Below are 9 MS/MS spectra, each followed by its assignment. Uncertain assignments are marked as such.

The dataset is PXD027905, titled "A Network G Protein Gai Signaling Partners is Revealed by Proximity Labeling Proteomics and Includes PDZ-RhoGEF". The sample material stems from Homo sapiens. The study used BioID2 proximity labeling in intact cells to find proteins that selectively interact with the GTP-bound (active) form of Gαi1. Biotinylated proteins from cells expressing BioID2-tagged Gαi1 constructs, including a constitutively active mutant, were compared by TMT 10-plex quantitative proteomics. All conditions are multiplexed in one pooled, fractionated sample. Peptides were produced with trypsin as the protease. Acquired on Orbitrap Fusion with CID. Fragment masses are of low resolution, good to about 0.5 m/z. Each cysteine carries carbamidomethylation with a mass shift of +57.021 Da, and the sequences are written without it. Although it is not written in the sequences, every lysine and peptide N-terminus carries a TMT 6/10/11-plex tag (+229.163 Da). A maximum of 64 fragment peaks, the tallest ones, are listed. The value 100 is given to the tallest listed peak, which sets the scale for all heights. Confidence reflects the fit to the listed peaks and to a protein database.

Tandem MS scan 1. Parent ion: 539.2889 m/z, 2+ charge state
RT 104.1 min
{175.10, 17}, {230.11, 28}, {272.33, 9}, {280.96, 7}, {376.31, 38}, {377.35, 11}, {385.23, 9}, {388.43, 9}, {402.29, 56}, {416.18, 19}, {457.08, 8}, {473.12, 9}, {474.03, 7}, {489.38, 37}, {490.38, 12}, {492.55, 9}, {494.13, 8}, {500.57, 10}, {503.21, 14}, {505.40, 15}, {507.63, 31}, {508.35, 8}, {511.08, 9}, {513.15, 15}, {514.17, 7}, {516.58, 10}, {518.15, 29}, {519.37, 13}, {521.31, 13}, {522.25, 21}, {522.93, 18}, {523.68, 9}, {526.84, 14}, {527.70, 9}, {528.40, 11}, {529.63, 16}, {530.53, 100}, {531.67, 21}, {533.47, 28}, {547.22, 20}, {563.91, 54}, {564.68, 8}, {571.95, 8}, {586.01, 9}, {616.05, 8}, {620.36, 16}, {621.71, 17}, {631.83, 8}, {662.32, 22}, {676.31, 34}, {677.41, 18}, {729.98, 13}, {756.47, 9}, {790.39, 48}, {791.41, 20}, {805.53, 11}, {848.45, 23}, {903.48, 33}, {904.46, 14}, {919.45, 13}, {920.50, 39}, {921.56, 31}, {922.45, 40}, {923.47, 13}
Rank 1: no confident match

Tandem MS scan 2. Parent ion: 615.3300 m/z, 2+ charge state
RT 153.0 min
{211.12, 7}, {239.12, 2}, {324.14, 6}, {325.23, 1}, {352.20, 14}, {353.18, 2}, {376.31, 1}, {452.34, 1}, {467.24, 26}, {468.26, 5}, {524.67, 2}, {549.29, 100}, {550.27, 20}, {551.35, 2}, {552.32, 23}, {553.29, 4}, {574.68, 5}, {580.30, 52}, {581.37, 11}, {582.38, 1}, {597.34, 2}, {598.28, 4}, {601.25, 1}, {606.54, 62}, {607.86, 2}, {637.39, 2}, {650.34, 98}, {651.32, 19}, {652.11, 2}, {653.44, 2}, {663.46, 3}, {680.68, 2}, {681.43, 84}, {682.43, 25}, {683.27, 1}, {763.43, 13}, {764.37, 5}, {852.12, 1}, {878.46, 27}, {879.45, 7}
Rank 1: none found

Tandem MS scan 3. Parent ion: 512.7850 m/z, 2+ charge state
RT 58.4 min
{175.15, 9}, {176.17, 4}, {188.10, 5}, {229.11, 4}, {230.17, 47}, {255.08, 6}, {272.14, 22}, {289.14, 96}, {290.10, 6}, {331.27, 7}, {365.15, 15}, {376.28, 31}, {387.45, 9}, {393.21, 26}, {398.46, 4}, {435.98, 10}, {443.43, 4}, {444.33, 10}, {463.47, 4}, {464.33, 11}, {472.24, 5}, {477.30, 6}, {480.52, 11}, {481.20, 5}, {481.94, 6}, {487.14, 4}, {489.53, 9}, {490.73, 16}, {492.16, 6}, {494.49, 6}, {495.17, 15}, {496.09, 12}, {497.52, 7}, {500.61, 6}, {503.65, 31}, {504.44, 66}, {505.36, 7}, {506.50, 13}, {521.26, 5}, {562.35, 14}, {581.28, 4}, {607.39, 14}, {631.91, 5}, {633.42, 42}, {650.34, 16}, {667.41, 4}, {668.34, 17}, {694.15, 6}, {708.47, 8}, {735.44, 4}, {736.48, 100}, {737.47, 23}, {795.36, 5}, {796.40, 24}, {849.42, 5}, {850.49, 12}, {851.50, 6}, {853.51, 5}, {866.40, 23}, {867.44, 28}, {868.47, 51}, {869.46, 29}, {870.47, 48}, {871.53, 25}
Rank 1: no peptide assigned

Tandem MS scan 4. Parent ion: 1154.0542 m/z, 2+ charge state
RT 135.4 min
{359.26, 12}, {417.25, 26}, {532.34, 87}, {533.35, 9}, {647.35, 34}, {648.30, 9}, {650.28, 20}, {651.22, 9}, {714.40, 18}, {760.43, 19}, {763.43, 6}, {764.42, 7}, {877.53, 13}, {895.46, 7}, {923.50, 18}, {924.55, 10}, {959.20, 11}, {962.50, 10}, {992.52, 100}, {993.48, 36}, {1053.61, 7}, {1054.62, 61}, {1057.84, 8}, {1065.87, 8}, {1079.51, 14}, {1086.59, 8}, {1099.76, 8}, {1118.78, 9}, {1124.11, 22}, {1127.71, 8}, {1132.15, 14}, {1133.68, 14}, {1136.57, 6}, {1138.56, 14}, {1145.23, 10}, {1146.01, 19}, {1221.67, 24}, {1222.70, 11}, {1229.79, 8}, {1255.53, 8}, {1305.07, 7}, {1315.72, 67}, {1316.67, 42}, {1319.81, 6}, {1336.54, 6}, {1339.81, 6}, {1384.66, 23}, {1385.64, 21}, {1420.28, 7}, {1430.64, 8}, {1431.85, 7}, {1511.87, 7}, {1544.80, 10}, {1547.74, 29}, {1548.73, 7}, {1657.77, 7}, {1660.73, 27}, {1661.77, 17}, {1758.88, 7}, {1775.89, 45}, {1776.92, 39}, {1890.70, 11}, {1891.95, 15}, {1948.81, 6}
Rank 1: no reliable match

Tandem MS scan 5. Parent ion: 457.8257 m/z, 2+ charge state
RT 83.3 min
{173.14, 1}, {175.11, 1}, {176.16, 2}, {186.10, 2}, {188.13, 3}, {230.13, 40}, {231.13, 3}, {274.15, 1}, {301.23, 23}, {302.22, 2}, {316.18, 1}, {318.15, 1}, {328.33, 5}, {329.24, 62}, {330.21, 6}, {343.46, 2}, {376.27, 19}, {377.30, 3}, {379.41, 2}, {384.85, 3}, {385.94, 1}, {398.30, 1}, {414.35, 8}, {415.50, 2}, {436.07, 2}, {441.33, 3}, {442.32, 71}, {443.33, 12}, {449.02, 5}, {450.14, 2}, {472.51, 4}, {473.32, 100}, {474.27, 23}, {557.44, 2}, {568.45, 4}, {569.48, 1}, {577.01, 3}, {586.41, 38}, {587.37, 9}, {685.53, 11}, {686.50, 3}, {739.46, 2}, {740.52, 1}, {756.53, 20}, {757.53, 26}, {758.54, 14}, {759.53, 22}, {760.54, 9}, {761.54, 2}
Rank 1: no confident match

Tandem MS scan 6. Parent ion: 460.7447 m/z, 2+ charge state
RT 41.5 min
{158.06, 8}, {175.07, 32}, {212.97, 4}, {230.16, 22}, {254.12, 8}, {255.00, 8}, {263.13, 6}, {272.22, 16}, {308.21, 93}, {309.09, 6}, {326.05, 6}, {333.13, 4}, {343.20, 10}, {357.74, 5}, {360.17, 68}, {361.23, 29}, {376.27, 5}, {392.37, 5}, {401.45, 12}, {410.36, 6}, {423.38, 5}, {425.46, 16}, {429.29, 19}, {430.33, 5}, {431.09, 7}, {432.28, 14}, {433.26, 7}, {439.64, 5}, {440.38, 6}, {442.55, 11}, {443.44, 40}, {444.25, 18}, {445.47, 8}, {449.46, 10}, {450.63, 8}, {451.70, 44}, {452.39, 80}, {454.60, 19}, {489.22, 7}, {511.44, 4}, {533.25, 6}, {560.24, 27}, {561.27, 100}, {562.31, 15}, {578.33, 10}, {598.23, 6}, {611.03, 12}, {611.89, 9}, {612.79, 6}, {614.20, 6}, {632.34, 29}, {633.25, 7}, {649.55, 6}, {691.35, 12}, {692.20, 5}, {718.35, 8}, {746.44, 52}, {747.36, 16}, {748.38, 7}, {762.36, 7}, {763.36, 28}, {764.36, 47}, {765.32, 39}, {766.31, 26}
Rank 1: unidentified

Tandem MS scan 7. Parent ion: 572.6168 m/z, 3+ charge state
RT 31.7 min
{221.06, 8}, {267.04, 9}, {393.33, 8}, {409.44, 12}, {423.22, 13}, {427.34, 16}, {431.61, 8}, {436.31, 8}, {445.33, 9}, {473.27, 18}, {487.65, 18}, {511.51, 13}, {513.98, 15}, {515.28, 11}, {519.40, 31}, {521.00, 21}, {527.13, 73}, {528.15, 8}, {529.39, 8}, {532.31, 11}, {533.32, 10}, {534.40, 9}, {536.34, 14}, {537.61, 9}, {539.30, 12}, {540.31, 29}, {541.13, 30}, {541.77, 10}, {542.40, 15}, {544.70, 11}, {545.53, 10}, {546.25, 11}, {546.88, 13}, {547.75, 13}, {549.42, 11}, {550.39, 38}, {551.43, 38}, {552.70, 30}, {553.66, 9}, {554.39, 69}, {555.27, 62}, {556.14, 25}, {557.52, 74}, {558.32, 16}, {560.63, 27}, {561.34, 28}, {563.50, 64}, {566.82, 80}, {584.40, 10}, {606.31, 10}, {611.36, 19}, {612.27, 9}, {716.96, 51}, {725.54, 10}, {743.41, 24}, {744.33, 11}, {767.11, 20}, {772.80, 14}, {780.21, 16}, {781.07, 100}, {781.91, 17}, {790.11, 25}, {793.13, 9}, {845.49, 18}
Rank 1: no reliable match

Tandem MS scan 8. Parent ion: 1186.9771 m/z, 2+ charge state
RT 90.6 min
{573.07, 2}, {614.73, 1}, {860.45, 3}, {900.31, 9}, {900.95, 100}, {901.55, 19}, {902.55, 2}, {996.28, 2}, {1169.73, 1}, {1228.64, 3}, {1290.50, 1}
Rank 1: not identified

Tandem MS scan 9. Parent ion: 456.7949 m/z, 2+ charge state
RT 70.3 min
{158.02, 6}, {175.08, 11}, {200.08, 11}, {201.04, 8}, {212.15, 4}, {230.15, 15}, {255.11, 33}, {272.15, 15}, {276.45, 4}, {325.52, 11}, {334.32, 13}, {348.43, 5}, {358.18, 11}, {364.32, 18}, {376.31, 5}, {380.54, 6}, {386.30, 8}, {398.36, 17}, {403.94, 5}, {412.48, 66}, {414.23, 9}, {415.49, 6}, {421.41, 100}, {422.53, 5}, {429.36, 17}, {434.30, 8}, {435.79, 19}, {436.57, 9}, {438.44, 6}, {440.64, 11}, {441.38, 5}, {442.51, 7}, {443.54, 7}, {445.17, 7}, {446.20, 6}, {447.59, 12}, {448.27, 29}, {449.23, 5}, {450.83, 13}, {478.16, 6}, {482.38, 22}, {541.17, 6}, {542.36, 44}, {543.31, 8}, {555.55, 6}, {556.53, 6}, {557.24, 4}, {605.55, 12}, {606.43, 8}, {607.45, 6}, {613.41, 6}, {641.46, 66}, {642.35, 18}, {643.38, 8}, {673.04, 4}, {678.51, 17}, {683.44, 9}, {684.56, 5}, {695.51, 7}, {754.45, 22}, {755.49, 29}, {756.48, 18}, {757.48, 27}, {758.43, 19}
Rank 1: GAALVPR
P(correct): 55%
Alternatives: none
Marked peaks:
158.02 → y1-NH3
175.08 → y1
255.11 → y2-NH3
272.15 → y2
358.18 → b2
429.36 → b3
542.36 → b4
543.31 → b4 iso1
613.41 → a5
641.46 → b5
642.35 → b5 iso1